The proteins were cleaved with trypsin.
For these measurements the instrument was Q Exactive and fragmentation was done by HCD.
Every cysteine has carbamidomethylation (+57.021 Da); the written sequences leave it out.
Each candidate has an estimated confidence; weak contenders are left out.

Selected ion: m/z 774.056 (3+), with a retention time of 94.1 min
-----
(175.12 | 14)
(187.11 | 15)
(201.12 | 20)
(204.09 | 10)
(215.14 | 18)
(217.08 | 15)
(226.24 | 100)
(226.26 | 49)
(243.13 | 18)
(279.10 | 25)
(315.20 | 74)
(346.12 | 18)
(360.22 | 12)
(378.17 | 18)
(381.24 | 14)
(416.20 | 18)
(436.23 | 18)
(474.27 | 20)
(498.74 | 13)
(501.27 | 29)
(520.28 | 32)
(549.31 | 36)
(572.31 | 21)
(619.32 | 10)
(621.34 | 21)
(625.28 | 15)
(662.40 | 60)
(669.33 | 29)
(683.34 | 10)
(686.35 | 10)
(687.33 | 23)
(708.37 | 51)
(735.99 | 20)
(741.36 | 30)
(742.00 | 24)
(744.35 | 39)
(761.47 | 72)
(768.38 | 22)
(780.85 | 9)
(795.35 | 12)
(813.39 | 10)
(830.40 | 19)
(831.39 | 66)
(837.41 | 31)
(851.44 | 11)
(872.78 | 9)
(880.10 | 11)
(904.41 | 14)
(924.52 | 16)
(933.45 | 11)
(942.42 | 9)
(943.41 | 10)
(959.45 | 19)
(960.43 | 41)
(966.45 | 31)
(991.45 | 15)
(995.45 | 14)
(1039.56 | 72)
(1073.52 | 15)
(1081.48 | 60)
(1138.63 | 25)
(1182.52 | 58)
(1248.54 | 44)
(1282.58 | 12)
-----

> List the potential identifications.
  GAHGIIIVYDVTDEESFNNVK [99%]

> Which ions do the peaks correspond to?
[(346.12, "internal TDE"), (360.22, "y3"), (378.17, "internal VYD"), (381.24, "b8++"), (436.23, "b5"), (474.27, "y4"), (520.28, "b10++"), (549.31, "b6"), (621.34, "y5"), (662.40, "b7"), (708.37, "y6"), (761.47, "b8"), (768.38, "parent-NH3+++"), (837.41, "y7"), (924.52, "b9"), (966.45, "y8"), (1039.56, "b10"), (1081.48, "y9"), (1138.63, "b11"), (1182.52, "y10")]
Likely co-fragmented peptide: M[+15.9949]GINPIMMSAGELESGNAGEPAK (3+), giving y3 315.20, y5 501.27, y6 572.31, y9 830.40, b8 904.41, b12 1248.54